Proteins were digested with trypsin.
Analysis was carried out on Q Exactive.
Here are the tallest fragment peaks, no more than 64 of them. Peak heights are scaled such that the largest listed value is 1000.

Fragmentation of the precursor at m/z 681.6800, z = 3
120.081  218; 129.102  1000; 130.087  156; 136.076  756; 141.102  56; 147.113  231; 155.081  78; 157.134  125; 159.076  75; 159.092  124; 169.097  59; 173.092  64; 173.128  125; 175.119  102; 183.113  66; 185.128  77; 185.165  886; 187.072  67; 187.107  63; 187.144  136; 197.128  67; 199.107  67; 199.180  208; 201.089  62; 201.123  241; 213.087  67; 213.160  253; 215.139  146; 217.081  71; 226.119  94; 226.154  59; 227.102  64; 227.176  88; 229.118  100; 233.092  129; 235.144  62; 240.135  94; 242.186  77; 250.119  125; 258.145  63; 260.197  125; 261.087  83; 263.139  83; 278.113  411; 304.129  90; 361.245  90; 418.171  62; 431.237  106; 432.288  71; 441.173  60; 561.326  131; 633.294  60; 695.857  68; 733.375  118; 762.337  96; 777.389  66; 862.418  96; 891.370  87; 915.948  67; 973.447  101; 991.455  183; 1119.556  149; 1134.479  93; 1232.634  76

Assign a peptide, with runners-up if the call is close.
IVYNYSALKEEGDEATLK
Probability correct: 99%

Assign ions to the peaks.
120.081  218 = n/a; 129.102  1000 = y1-H2O; 130.087  156 = y1-NH3; 136.076  756 = imm(Y); 141.102  56 = n/a; 147.113  231 = y1; 155.081  78 = n/a; 157.134  125 = n/a; 159.076  75 = n/a; 159.092  124 = n/a; 169.097  59 = n/a; 173.092  64 = n/a; 173.128  125 = n/a; 175.119  102 = n/a; 183.113  66 = n/a; 185.128  77 = n/a; 185.165  886 = a2; 187.072  67 = n/a; 187.107  63 = n/a; 187.144  136 = n/a; 197.128  67 = n/a; 199.107  67 = n/a; 199.180  208 = n/a; 201.089  62 = n/a; 201.123  241 = n/a; 213.087  67 = n/a; 213.160  253 = b2; 215.139  146 = n/a; 217.081  71 = n/a; 226.119  94 = n/a; 226.154  59 = n/a; 227.102  64 = n/a; 227.176  88 = n/a; 229.118  100 = n/a; 233.092  129 = n/a; 235.144  62 = n/a; 240.135  94 = n/a; 242.186  77 = y2-H2O; 250.119  125 = n/a; 258.145  63 = n/a; 260.197  125 = y2; 261.087  83 = n/a; 263.139  83 = n/a; 278.113  411 = n/a; 304.129  90 = n/a; 361.245  90 = y3; 418.171  62 = n/a; 431.237  106 = n/a; 432.288  71 = n/a; 441.173  60 = n/a; 561.326  131 = y5; 633.294  60 = n/a; 695.857  68 = y13++; 733.375  118 = y7; 762.337  96 = n/a; 777.389  66 = y14++; 862.418  96 = y8; 891.370  87 = n/a; 915.948  67 = y16++; 973.447  101 = y9-H2O; 991.455  183 = y9; 1119.556  149 = y10; 1134.479  93 = n/a; 1232.634  76 = y11

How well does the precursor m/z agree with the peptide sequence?
The m/z should be 681.6809 in theory, so the error is -1.3 ppm.

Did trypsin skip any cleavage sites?
1 left uncut: after K9.

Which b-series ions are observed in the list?
b2.

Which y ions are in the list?
y1, y2, y3, y5, y7, y8, y9, y10, y11, y13, y14 and y16.